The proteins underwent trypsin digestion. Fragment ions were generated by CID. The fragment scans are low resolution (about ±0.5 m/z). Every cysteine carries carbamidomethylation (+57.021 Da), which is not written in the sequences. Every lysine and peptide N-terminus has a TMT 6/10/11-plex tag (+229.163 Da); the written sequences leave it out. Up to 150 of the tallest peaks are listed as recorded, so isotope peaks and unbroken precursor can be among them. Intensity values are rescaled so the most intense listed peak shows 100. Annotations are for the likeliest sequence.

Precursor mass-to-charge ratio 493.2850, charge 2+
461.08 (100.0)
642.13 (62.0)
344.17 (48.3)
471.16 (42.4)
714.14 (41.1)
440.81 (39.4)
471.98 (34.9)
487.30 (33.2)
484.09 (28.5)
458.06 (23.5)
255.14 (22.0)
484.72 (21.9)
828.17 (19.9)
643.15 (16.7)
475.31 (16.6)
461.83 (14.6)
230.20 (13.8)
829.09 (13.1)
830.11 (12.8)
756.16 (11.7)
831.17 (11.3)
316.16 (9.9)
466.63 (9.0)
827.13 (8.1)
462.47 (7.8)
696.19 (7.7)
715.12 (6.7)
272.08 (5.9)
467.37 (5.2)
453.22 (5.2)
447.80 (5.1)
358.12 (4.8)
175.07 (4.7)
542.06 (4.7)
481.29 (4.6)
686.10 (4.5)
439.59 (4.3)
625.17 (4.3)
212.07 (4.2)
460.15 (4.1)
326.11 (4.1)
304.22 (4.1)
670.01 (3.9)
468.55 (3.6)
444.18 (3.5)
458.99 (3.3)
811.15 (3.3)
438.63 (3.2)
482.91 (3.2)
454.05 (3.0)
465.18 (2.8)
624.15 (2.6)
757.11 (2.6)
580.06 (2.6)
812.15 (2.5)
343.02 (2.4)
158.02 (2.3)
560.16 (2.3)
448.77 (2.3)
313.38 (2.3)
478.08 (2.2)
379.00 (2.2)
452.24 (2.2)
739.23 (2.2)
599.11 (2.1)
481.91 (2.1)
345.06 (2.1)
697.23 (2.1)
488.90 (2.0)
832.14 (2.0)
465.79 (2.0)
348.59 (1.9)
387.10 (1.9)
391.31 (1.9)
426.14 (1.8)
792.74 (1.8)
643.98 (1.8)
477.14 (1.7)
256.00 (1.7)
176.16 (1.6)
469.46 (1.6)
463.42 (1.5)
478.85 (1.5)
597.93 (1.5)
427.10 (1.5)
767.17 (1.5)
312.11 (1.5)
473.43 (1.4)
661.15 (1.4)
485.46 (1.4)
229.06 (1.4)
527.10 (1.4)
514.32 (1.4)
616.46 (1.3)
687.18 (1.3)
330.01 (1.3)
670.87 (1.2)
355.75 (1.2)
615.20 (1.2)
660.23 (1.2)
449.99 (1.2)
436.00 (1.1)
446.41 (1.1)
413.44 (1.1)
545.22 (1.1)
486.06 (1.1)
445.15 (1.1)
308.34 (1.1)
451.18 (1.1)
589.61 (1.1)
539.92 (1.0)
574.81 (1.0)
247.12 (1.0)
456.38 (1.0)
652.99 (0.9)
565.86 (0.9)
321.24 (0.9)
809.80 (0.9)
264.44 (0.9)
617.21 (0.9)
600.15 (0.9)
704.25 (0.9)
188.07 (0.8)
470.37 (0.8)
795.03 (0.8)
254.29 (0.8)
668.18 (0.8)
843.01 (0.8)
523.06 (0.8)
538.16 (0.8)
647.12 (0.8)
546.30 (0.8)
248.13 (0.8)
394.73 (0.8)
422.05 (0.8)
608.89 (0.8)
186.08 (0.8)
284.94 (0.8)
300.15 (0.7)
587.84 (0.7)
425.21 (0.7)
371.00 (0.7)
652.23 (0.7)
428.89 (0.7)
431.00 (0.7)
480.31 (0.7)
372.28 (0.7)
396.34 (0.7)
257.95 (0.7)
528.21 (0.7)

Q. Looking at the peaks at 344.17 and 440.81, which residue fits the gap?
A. Difference 96.64, in line with proline (P) (residue mass 97.05).

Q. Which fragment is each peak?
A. 175.07 = y(1)+, 272.08 = y(2)+, 343.02 = y(3)+, 444.18 = y(4)+, 642.13 = y(6)+, 344.17 = b(1)+, 440.81 = b(2)+, 542.06 = b(3)+, 714.14 = b(5)+, 811.15 = b(6)+, 624.15 = y(6)-H2O+, 696.19 = b(5)-H2O+, 316.16 = a(1)+, 484.09 = parent-H2O++, 445.15 = y(4)+ isotope, 715.12 = b(5)+ isotope

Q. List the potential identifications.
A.
#1 NPTTAPR | secure, 99%

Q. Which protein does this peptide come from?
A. Calpain-15 (Capn15, Q9JLG8), residues 363 to 369.